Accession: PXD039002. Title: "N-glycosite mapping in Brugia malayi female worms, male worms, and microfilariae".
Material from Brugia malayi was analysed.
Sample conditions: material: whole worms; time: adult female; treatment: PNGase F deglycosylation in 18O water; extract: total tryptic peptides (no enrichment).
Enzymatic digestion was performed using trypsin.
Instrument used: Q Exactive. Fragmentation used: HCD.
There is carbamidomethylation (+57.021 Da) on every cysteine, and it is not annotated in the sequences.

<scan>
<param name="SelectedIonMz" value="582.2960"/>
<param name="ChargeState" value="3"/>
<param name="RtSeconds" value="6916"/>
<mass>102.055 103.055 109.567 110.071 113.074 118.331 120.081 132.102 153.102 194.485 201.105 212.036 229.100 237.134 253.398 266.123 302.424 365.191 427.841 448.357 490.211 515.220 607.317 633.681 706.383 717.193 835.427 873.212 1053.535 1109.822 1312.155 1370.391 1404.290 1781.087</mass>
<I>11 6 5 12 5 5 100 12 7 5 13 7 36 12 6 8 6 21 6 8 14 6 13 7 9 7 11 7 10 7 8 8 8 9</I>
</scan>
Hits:
1. VHQLEVEFAPMFNAL (very high)
Molecular formula: C81H121N19O22S
Error: +0.4 ppm
Intensity explained: 68%
Cleavages seen: 7 of 14
Observed mass: 1743.866 Da
Stretches of unproven order: V1-H2, L4-E5, F8-A9, P10-A14
Peaks accounted for: 120.081 = immonium F; 229.100 = int. PM; 365.191 = b_3+; 490.211 = int. PMFN; 607.317 = b_5+; 201.105 = int. PM-CO; 132.102 = y_1+; 110.071 = immonium H; 237.134 = b_2+; 102.055 = immonium E; 835.427 = b_7+; 1053.535 = b_9+; 706.383 = b_6+; 266.123 = int. HQ